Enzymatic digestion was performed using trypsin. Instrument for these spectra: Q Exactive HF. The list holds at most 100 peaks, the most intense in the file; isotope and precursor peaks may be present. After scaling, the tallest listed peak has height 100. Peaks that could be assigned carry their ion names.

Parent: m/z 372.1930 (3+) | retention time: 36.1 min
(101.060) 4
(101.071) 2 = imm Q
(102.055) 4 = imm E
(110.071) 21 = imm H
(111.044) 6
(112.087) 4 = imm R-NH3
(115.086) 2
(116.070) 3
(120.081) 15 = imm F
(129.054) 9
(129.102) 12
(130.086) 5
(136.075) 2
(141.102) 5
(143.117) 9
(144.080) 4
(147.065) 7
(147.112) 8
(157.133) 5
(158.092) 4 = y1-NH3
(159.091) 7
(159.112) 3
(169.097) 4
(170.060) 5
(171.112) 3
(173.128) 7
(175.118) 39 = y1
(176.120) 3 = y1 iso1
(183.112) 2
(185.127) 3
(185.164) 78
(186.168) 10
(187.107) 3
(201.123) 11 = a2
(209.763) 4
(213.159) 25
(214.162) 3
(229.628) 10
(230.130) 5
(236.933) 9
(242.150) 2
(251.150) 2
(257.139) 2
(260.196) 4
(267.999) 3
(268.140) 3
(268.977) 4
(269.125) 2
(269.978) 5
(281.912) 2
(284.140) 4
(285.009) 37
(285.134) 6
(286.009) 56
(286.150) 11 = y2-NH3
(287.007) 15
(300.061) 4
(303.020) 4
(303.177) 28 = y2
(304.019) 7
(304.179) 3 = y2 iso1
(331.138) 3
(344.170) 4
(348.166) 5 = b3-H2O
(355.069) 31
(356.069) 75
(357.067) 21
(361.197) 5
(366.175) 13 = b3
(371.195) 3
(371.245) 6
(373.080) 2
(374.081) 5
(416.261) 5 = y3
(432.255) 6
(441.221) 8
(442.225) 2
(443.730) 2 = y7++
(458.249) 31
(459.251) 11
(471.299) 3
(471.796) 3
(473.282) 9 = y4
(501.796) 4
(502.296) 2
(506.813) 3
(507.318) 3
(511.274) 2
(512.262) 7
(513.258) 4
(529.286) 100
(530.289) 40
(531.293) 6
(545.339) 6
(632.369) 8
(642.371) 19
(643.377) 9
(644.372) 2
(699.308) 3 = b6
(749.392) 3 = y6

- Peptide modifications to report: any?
  No, none.

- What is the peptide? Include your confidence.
  DIHFEGLQR
Estimated probability: 99%
Alternatives: none

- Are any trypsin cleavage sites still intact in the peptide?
  None.

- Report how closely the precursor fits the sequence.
  The calculated m/z comes out at 372.1928, for an error of +0.4 ppm.

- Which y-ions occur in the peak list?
  y1, y2, y3, y4, y6 and y7.

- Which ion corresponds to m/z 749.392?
  mz=749.392; ion=y6; description=the last 6 residues (FEGLQR), charge 1+